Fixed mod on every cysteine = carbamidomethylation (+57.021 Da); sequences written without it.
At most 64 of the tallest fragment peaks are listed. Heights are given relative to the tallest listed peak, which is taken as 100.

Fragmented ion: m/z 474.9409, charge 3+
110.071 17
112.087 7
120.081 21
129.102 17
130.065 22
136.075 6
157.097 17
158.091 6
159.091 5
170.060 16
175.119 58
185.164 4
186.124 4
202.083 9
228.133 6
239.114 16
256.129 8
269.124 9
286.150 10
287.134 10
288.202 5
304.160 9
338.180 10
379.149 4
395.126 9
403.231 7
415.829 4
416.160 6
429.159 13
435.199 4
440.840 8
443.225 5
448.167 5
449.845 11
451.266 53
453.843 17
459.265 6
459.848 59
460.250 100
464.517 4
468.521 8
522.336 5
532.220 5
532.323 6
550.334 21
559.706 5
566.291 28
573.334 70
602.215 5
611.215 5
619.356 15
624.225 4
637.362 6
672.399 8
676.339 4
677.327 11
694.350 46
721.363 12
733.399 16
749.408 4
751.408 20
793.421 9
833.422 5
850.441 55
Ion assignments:
175.119  y1
304.160  y2
403.231  y3
460.250  y4
573.334  y5
672.399  y6
239.114  b2
338.180  b3
451.266  b4
550.334  b5
637.362  b6
751.408  b7
158.091  y1-17
286.150  y2-18
287.134  y2-17
443.225  y4-17
532.323  b5-18
619.356  b6-18
733.399  b7-18
522.336  a5
129.102  GV-28 internal
157.097  GV internal
202.083  SN internal
110.071  imm H
112.087  imm R-17
Top candidate: HTVLVSNVIGVER
P(correct): 99%
Modifications: none; Formula: C62H107N19O19; Mass error: +1.3 ppm; Share of listed intensity explained: 53%; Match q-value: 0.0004; Precursor neutral mass: 1421.801 Da; Cleavage: one end was not made by the enzyme

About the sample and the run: The protein sample was treated with trypsin for digestion. Spectra were acquired by HCD fragmentation; the instrument was Q Exactive.